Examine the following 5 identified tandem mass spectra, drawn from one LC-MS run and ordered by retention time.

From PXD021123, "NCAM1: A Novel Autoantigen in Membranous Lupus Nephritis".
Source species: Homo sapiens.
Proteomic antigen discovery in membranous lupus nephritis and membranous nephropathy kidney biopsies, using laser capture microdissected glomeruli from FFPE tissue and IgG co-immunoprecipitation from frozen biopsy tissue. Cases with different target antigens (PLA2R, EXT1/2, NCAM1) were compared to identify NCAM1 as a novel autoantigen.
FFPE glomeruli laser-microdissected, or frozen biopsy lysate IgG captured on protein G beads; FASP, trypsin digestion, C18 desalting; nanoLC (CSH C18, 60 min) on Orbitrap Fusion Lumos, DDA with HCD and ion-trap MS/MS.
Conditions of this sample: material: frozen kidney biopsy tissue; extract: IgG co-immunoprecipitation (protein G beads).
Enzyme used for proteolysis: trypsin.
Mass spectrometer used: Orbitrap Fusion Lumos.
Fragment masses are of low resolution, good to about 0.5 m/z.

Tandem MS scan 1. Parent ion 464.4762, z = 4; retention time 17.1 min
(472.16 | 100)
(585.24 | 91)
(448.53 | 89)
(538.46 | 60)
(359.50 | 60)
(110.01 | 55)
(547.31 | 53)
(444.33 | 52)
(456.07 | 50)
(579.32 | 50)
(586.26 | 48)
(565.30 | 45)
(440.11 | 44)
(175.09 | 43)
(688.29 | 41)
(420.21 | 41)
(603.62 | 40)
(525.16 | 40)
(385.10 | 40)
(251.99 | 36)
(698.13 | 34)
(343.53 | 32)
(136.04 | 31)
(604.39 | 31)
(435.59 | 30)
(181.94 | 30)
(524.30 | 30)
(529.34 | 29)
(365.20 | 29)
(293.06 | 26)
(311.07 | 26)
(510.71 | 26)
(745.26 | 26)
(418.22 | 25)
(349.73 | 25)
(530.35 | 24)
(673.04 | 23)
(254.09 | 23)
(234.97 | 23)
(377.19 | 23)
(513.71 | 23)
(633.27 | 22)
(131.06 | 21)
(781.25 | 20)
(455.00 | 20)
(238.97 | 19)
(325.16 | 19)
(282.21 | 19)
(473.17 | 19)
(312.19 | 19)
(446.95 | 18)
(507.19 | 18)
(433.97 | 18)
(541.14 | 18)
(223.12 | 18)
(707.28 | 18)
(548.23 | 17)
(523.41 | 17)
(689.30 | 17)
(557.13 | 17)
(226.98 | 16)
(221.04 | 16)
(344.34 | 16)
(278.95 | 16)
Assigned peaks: imm. H = 110.01 | y(1) = 175.09 | b(2) = 251.99 | y(4)²⁺ = 293.06 | b(5)²⁺ = 325.16 | y(5)²⁺ = 349.73 | b(3) = 365.20 | y(10)³⁺ = 448.53 | y(3) = 472.16 | y(3) 13C = 473.17 | b(8)²⁺ = 510.71 | y(8)²⁺ = 547.31 | b(9)²⁺ = 579.32 | y(4) = 585.24 | y(9)²⁺ = 603.62 | b(6)-NH3 = 745.26
Candidate: NHIM[Oxidation]HLEEHLLC[Carbamidomethyl]HR (near certain, 99%)

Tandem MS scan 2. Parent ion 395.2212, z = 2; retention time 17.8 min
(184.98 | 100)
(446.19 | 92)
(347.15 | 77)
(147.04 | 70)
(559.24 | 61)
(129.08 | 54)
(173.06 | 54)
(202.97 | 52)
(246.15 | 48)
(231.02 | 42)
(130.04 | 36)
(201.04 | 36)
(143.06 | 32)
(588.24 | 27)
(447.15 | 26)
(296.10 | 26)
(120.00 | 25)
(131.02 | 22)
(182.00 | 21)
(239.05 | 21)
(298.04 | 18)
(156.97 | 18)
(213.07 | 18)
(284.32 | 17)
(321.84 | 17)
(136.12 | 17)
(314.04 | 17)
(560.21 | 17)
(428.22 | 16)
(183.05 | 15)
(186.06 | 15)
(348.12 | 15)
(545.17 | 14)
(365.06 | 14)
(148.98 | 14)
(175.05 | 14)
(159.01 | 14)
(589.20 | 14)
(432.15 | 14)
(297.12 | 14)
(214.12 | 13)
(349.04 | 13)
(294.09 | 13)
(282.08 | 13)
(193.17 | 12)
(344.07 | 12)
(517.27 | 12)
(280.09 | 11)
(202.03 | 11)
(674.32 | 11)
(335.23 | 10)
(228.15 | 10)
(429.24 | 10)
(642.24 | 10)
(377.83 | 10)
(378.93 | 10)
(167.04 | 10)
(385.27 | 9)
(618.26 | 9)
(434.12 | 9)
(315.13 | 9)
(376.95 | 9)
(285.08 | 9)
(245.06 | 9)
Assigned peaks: y(1)-H2O = 129.08 | y(1) = 147.04 | a(2) = 202.97 | b(2)-H2O = 213.07 | y(2)-H2O = 228.15 | b(2) = 231.02 | y(2) = 246.15 | b(3) = 344.07 | y(3) = 347.15 | y(4)-H2O = 428.22 | y(4) = 446.19 | y(4) 13C = 447.15 | y(5) = 559.24 | y(5) 13C = 560.21 | y(6) = 674.32
Candidate: DDLVTVK (very likely, 95%)

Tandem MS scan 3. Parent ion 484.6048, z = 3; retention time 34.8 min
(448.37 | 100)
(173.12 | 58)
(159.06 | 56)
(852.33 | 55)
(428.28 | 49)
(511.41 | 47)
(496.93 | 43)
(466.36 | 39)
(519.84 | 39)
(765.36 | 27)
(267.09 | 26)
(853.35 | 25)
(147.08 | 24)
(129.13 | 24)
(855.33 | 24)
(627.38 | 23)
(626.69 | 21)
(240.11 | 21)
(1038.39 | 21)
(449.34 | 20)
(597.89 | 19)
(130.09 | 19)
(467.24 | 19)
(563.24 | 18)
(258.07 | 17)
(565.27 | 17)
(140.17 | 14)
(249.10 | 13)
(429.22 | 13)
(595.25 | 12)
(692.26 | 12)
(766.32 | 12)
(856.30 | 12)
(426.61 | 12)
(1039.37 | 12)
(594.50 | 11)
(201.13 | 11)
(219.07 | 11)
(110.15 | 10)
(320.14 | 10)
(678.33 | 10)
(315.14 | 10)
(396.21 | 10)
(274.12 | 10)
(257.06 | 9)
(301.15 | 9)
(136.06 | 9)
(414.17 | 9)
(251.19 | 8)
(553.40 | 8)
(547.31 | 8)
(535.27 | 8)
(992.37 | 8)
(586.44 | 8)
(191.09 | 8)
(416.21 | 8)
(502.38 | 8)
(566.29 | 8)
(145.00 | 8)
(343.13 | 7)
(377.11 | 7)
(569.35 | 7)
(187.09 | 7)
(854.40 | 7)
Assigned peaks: b(2) = 145.00 | y(1) = 147.08 | imm. W = 159.06 | b(3)-H2O = 240.11 | b(3) = 258.07 | b(4) = 315.14 | b(5)-H2O = 396.21 | b(5) = 414.17 | y(8)²⁺ = 426.61 | y(4) = 428.28 | y(4) 13C = 429.22 | y(9)²⁺ = 519.84 | y(5)-H2O = 547.31 | y(5) = 565.27 | y(5) 13C = 566.29 | y(10)²⁺ = 569.35 | y(11)²⁺ = 597.89 | y(6) = 678.33 | y(7) = 765.36 | y(7) 13C = 766.32 | y(8) = 852.33 | y(8) 13C = 853.35 | y(9) = 1038.39 | y(9) 13C = 1039.37
Candidate: GSLGVWSSIHPALK (near certain, 99%)

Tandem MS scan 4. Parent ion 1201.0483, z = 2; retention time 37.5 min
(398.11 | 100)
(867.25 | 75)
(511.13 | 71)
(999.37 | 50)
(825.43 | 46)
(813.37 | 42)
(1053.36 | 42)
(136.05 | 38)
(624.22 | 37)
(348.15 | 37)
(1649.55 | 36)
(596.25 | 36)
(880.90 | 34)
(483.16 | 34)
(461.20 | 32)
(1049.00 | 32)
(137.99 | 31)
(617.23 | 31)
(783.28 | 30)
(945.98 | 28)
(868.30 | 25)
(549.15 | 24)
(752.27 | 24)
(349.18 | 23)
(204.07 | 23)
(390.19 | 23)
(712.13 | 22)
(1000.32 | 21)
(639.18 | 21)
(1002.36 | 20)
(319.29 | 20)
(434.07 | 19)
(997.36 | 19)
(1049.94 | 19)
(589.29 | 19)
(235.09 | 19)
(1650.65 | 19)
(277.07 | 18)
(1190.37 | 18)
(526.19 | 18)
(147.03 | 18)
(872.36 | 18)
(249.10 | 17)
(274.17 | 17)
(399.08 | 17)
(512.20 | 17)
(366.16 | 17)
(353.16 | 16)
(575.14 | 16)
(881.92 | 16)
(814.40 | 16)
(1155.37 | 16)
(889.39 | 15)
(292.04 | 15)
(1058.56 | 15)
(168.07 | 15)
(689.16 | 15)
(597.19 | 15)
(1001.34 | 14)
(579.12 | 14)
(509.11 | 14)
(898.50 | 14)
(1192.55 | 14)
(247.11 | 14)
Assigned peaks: y(1) = 147.03 | b(2) = 235.09 | b(3) = 398.11 | b(3) 13C = 399.08 | a(4) = 483.16 | b(4) = 511.13 | b(4) 13C = 512.20 | b(5) = 624.22 | b(6) = 752.27 | y(14)²⁺ = 825.43 | y(7) = 867.25 | y(7) 13C = 868.30 | y(15)²⁺ = 889.39 | y(16)²⁺ = 945.98 | y(17)²⁺ = 1002.36 | y(9) = 1053.36 | y(10) = 1190.37 | y(14) = 1649.55 | y(14) 13C = 1650.65
Candidate: YAYLLQPSQFHGEPC[Carbamidomethyl]NFSDK (near certain, 99%)

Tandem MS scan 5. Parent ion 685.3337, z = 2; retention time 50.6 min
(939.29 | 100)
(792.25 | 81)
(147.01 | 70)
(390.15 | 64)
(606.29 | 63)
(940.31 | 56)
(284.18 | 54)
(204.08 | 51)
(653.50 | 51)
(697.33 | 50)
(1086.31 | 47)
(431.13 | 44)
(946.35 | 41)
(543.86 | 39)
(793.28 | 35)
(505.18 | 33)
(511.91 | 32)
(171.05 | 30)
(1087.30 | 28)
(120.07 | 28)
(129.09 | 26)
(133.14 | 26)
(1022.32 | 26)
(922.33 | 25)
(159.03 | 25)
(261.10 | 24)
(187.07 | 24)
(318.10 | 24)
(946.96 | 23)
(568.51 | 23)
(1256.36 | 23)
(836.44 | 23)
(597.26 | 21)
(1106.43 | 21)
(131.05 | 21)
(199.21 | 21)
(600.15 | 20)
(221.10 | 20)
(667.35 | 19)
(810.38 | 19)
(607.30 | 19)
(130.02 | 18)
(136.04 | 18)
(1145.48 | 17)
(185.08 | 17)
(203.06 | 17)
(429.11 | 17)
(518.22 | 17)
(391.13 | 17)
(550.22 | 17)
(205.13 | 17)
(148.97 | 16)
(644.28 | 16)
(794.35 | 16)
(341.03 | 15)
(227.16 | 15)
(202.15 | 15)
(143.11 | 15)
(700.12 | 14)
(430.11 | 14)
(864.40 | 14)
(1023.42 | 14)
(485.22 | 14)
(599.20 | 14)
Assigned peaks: imm. F = 120.07 | y(1)-H2O = 129.09 | a(2) = 143.11 | y(1) = 147.01 | imm. W = 159.03 | b(2) = 171.05 | y(2)-NH3 = 187.07 | y(2) = 204.08 | b(3) = 284.18 | y(3) = 390.15 | y(3) 13C = 391.13 | b(4) = 431.13 | y(4) = 505.18 | y(8)²⁺ = 543.86 | a(5) = 550.22 | y(9)²⁺ = 600.15 | y(5) = 606.29 | y(5) 13C = 607.30 | y(6) = 792.25 | y(6) 13C = 793.28 | y(7)-NH3 = 922.33 | y(7) = 939.29 | y(7) 13C = 940.31 | y(8) = 1086.31 | y(8) 13C = 1087.30
Candidate: LGLM[Oxidation]FWTDWGK (near certain, 99%)